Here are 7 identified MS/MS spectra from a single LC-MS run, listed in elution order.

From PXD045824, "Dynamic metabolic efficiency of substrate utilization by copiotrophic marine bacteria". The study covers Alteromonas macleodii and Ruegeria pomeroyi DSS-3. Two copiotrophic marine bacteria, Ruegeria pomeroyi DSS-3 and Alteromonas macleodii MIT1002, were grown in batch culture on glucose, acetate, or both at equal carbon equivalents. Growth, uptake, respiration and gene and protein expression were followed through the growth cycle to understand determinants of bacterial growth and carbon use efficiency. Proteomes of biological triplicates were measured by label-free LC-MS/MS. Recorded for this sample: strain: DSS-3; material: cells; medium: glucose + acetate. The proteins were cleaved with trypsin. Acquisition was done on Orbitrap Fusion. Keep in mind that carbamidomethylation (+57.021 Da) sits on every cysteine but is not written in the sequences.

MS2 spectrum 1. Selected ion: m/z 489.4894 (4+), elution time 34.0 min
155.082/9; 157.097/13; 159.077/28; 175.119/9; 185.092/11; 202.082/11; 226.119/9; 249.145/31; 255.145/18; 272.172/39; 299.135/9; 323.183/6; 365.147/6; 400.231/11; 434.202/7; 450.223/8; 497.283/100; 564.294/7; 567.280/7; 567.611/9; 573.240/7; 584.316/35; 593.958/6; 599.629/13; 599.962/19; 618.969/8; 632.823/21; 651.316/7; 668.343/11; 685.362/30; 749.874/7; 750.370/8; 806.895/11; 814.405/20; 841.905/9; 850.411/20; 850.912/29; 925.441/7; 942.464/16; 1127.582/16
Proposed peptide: TGPSNYAHGKQETSPQPR, 99%
Modified residues: none | Chemical formula: C82H127N27O29 | Error: -0.4 ppm | Bond coverage: 15 of 17 | From protein: Sulfite reductase (SPO2633, Q5LQ63)
Marked peaks:
- y(1) +R, 175.119
- y(2) +P, 272.172
- y(3) +Q, 400.231
- y(4) +P, 497.283
- y(4)²⁺, 249.145
- y(5) +S, 584.316
- y(6) +T, 685.362
- y(7) +E, 814.405
- y(8) +Q, 942.464
- y(10) +GK, 1127.582
- y(10)²⁺, 564.294
- y(11)²⁺ +H, 632.823
- y(12)²⁺ +A, 668.343
- y(13)²⁺ +Y, 749.874
- y(14)²⁺ +N, 806.895
- y(15)²⁺ +S, 850.411
- y(15)³⁺, 567.280
- y(16)³⁺ +P, 599.629
- b(2) +TG, 159.077
- y(2)-NH3, 255.145
- y(8)-NH3, 925.441
- y(15)-NH3²⁺, 841.905
- internal GP, 155.082
- internal PS-CO, 157.097
- internal PS, 185.092
- internal SN, 202.082
- internal PQ, 226.119
- internal PSN, 299.135
- internal HGK, 323.183
- internal SNY, 365.147
- y(15)³⁺ iso1, 567.611
- y(16)³⁺ iso1, 599.962
- y(13)²⁺ iso1, 750.370
- y(15)²⁺ iso1, 850.912

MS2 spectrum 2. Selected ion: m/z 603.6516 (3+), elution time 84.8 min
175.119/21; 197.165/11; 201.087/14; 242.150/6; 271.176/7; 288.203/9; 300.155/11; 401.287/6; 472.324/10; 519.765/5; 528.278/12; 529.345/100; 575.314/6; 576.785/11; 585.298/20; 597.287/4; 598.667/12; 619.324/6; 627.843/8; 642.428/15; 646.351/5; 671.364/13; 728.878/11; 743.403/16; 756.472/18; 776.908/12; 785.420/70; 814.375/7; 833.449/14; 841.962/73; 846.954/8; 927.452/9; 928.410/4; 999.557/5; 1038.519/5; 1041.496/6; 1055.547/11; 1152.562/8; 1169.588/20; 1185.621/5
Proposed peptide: AEVVPLAEADAPASAEIR, 90%
Modified residues: none | Chemical formula: C78H129N21O28 | Error: +0.8 ppm | Bond coverage: 7 of 17 | From protein: Tellurite resistance protein (SPO2986, Q5LP64)
Marked peaks:
- y(1) +R, 175.119
- y(2) +I, 288.203
- y(5) +SAE, 575.314
- y(6) +A, 646.351
- y(7) +P, 743.403
- b(2) +AE, 201.087
- b(3) +V, 300.155
- y(2)-NH3, 271.176
Further peaks fit a co-eluting peptide: KLLDRGEAGDNIGALLR (3+), giving y(3) 401.287, y(4) 472.324, y(5) 529.345, y(6) 642.428, y(7) 756.472, y(10) 999.557, b(10) 1055.547, b(11) 1169.588, y(12) 1185.621

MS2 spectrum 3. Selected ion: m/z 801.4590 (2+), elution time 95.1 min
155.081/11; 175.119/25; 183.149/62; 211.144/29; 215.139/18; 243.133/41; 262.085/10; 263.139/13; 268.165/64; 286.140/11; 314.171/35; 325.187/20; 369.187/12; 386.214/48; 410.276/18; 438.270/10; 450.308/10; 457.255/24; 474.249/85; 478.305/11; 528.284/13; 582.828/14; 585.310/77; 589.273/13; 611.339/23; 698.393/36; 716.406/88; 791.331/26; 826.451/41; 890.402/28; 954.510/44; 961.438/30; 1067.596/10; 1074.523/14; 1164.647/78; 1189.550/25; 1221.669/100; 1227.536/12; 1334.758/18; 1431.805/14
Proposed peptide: GLPLGPIQQIGAAPNR, 99%
Modified residues: none | Chemical formula: C71H120N22O20 | Error: -0.9 ppm | Bond coverage: 13 of 15 | From protein: DNA topoisomerase 4 subunit B (parE, Q5LU07)
Marked peaks:
- y(1) +R, 175.119
- y(3) +PN, 386.214
- y(4) +A, 457.255
- y(5) +A, 528.284
- y(6) +G, 585.310
- y(7) +I, 698.393
- y(8) +Q, 826.451
- y(9) +Q, 954.510
- y(10) +I, 1067.596
- y(11) +P, 1164.647
- y(11)²⁺, 582.828
- y(12) +G, 1221.669
- y(12)²⁺, 611.339
- y(13) +L, 1334.758
- y(14) +P, 1431.805
- y(14)²⁺, 716.406
- b(3) +GLP, 268.165
- b(5) +LG, 438.270
- y(3)-NH3, 369.187
- a(5), 410.276
- internal GP, 155.081
- internal LP-CO, 183.149
- internal LP, 211.144
- internal PLGPI, 478.305

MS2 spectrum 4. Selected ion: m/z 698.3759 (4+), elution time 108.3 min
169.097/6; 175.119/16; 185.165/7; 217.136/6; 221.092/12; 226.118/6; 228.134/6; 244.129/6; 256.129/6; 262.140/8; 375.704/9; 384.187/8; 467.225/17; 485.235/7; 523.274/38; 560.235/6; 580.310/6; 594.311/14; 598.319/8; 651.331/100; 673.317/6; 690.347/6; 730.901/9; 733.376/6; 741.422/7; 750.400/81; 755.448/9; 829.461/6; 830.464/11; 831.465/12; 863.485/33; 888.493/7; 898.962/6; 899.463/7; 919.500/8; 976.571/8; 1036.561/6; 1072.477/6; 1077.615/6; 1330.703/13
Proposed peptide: YGIENLANLDKVPASGATLIVGAPNHR, 90%
Modified residues: none | Chemical formula: C123H200N36O38 | Error: -2.8 ppm | Bond coverage: 11 of 26 | From protein: Cyclase family protein (SPO0761, Q5LVE1)
Marked peaks:
- y(1) +R, 175.119
- y(4) +PNH, 523.274
- y(4)²⁺, 262.140
- y(5) +A, 594.311
- y(6) +G, 651.331
- y(7) +V, 750.400
- y(7)²⁺, 375.704
- y(8) +I, 863.485
- y(9) +L, 976.571
- y(10) +T, 1077.615
- y(15)²⁺, 730.901
- b(2) +YG, 221.092
- b(6), 690.347
- b(12), 1330.703
- y(7)-NH3, 733.376
- b(5)-NH3, 560.235
- b(6)-NH3, 673.317
- b(18)-H2O²⁺, 898.962
- internal PA, 169.097
- internal GAP, 226.118
- internal NL, 228.134
- internal DK, 244.129
- internal PAS, 256.129
- internal PASGA, 384.187
- internal PASGAT, 485.235
- b(18)-H2O²⁺ iso1, 899.463

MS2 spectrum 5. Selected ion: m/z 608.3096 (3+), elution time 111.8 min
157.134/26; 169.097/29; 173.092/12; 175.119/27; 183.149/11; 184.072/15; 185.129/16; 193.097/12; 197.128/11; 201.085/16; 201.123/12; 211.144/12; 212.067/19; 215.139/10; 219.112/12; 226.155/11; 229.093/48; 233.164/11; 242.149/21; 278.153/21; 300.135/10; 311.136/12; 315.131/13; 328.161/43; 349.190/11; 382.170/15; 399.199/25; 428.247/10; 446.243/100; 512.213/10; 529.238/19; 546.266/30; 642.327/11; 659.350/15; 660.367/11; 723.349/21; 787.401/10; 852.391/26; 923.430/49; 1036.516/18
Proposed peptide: NNVAFLQIAENYPAMK, 99%
Modified residues: none | Chemical formula: C82H127N21O24S | Error: -0.8 ppm | Bond coverage: 12 of 15 | From protein: Amidohydrolase domain protein (SPOA0316, Q5LKR5)
Marked peaks:
- y(2) +MK, 278.153
- y(3) +A, 349.190
- y(4) +P, 446.243
- y(6) +NY, 723.349
- y(7) +E, 852.391
- y(8) +A, 923.430
- y(9) +I, 1036.516
- b(2) +NN, 229.093
- b(3) +V, 328.161
- b(4) +A, 399.199
- b(5) +F, 546.266
- b(6) +L, 659.350
- b(2)-NH3, 212.067
- b(3)-NH3, 311.136
- b(4)-NH3, 382.170
- b(5)-NH3, 529.238
- b(6)-NH3, 642.327
- internal IA-CO, 157.134
- internal PA, 169.097
- internal AE-CO, 173.092
- internal IA, 185.129
- internal AE, 201.085
- internal AF, 219.112
- internal LQ, 242.149
- internal PAM, 300.135
- internal AEN, 315.131

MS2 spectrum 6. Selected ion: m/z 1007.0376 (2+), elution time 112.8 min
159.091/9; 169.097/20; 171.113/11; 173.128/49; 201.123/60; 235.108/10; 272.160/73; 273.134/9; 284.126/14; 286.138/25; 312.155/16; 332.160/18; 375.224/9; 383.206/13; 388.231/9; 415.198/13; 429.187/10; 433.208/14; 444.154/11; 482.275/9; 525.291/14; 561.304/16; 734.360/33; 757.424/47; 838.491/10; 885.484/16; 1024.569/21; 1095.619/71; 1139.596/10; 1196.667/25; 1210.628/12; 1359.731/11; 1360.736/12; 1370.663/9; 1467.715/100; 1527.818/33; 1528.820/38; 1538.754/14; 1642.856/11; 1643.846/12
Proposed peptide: SIAVDPAYTPLGAPVWVEK, 99%
Modified residues: none | Chemical formula: C95H145N21O27 | Error: -0.6 ppm | Bond coverage: 11 of 18 | From protein: peptidoglycan lytic exotransglycosylase (SPO3885, Q5LLN7)
Marked peaks:
- y(3) +VEK, 375.224
- y(4) +W, 561.304
- y(6) +PV, 757.424
- y(8) +GA, 885.484
- y(10) +PL, 1095.619
- y(11) +T, 1196.667
- y(12) +Y, 1359.731
- y(14) +PA, 1527.818
- y(15) +D, 1642.856
- b(2) +SI, 201.123
- b(3) +A, 272.160
- a(2), 173.128
- internal PA, 169.097
- internal AV, 171.113
- internal AY, 235.108
- internal DPA, 284.126
- internal AVD, 286.138
- internal VDP, 312.155
- internal PAY, 332.160
- internal PVW, 383.206
- internal WVE, 415.198
- internal PAYT, 433.208
- internal PVWV, 482.275
- imm(W), 159.091
- y(12) iso1, 1360.736
- y(14) iso1, 1528.820
- y(15) iso1, 1643.846

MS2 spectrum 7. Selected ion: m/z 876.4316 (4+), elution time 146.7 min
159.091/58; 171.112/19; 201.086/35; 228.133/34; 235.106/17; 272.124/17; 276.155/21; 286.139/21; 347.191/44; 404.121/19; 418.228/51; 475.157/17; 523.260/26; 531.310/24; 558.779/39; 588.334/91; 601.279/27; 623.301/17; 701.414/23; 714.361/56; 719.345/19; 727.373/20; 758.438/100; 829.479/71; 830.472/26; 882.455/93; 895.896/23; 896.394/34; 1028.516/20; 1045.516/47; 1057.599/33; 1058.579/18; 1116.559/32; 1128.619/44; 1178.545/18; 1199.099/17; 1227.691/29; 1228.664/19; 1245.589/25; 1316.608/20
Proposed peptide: IPSISTDPAYAEACDQAADWLVADLAGIGIAAEK, 90%
Modified residues: only the fixed ones | Chemical formula: C154H240N38O53S | Error: -0.0 ppm | Bond coverage: 16 of 33 | From protein: Peptidase, M20/M25/M40 family (SPO2597, Q5LQ96)
Marked peaks:
- y(2) +EK, 276.155
- y(3) +A, 347.191
- y(4) +A, 418.228
- y(5) +I, 531.310
- y(6) +G, 588.334
- y(7) +I, 701.414
- y(8) +G, 758.438
- y(9) +A, 829.479
- y(11) +DL, 1057.599
- y(12) +A, 1128.619
- y(13) +V, 1227.691
- b(7), 714.361
- b(9) +PA, 882.455
- b(10) +Y, 1045.516
- b(11) +A, 1116.559
- b(12) +E, 1245.589
- internal VA, 171.112
- internal AE, 201.086
- internal GIG, 228.133
- internal AY, 235.106
- internal AEA, 272.124
- internal VAD, 286.139
- internal CDQ, 404.121
- internal ACDQ, 475.157
- internal PSISTD, 601.279
- imm(W), 159.091